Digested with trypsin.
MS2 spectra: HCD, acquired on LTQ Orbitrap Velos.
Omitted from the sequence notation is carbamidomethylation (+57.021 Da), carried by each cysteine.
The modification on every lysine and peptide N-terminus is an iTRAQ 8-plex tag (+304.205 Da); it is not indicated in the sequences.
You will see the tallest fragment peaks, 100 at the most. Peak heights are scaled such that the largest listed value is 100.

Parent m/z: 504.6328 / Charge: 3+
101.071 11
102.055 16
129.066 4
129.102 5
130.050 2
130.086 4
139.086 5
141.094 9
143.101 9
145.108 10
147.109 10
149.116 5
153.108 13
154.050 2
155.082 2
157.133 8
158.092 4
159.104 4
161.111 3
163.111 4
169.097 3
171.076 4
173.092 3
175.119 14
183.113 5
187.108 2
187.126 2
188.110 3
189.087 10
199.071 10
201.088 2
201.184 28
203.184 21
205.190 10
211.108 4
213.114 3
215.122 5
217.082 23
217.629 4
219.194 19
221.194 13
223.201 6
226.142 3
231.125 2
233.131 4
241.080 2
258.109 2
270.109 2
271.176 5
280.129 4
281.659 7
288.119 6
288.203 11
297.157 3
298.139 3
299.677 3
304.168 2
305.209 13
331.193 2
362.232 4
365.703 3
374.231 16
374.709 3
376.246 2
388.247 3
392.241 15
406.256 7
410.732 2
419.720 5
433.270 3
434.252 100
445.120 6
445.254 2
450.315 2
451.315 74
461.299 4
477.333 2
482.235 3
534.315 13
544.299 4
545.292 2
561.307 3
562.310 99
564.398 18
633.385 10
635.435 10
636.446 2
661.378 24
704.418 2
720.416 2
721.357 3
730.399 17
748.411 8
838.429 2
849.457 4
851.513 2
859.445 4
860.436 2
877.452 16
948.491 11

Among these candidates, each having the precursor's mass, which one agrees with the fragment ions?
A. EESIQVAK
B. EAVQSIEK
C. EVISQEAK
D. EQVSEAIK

Choose D, EQVSEAIK.

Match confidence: fairly high, 90%
Other candidates: EQVSEALK [very low, 5%]
Peak identities (best match): 101.071 (immonium Q), 102.055 (immonium E), 169.097 (int. VS-H2O), 173.092 (int. EA-CO), 187.108 (int. VS), 189.087 (int. SE-CO), 199.071 (int. SE-H2O), 201.088 (int. EA), 217.082 (int. SE), 270.109 (int. SEA-H2O), 288.119 (int. SEA), 305.209 (tag ion), 374.231 (y4-NH3^2), 406.256 (a1), 434.252 (b1), 451.315 (y1), 534.315 (a2), 544.299 (b2-H2O), 562.310 (b2), 564.398 (y2), 633.385 (a3), 635.435 (y3), 636.446 (y3 13C), 661.378 (b3), 720.416 (a4), 730.399 (b4-H2O), 748.411 (b4), 849.457 (a5), 851.513 (y5), 859.445 (b5-H2O), 860.436 (b5-H2O 13C), 877.452 (b5), 948.491 (b6)